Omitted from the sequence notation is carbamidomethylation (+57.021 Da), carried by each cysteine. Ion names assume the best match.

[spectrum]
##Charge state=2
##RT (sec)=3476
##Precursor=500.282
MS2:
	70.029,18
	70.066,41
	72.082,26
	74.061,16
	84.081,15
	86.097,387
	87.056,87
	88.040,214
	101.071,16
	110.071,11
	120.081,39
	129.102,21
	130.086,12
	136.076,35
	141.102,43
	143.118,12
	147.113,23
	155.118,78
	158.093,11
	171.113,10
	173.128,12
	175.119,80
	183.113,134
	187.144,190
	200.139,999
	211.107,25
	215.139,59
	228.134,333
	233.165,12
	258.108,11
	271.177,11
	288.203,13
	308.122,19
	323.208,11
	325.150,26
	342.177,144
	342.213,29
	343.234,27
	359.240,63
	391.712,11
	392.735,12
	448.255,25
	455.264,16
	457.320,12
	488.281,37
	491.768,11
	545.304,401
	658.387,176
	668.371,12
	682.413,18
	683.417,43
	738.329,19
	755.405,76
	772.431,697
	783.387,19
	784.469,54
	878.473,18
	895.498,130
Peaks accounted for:
175.119: y1
288.203: y2
359.240: y3
488.281: y4
545.304: y5
658.387: y6
772.431: y7
228.134: b2
342.177: b3
455.264: b4
158.093: y1-NH3
271.177: y2-NH3
342.213: y3-NH3
755.405: y7-NH3
211.107: b2-NH3
325.150: b3-NH3
87.056: a1
200.139: a2
491.768: p-NH3^2
143.118: internal IG-CO
171.113: internal IG
258.108: internal GEA
86.097: immonium L/I
Best match: NINIGEALR, very high, 99%
Elemental formula: C42H74N14O14; Explained intensity: 72%; Bond coverage: 7 of 8; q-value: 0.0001; Precursor neutral mass: 998.549 Da; Stretches of unproven order: N1-I2

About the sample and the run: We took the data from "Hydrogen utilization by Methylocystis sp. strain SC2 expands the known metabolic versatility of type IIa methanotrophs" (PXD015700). Sample from Methylocystis hydrogenophila. Recorded for this sample: strain: SC2; material: cells. The proteins underwent trypsin digestion. The mass spectrometer was Q Exactive.